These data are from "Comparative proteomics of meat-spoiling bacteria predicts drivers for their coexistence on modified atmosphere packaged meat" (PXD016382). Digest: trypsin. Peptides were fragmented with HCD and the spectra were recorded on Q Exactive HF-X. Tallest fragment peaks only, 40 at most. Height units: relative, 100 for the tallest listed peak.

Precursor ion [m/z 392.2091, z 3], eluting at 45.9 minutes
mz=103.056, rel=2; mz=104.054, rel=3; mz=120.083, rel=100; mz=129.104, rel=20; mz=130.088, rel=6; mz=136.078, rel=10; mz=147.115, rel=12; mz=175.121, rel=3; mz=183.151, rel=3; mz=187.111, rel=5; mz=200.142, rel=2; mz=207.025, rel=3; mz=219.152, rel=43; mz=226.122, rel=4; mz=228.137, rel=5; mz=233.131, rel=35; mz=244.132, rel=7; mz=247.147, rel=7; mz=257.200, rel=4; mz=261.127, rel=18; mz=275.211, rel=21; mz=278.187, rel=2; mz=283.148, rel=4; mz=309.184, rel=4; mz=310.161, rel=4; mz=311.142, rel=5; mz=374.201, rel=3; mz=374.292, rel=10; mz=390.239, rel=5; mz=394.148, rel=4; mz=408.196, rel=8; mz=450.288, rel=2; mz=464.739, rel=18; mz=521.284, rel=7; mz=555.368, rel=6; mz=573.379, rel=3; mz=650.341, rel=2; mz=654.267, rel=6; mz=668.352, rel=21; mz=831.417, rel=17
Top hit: VFPYFMDKK
Confidence: secure
Cleavages seen: 7 of 8; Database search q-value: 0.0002; From protein: NAD(P)H-quinone oxidoreductase (RAK27_10865, A0AAW9K3Q0); Species: Carnobacterium maltaromaticum; Precursor neutral mass: 1173.605 Da
Fragment annotation: {"Imm-M": 104.054, "Imm-F": 120.083, "y1-18": 129.104, "y1-17": 130.088, "Imm-Y": 136.078, "y1": 147.115, "y3-17^2+": 187.111, "a2": 219.152, "int PY-28": 233.131, "int DK": 244.132, "b2": 247.147, "y2-18": 257.200, "int PY": 261.127, "y2": 275.211, "int YF-28": 283.148, "y7^3+": 310.161, "int YF": 311.142, "y3": 390.239, "int FMD": 394.148, "int FPY": 408.196, "y7^2+": 464.739, "y4": 521.284, "y5-18": 650.341, "int PYFMD": 654.267, "y5": 668.352, "y6": 831.417}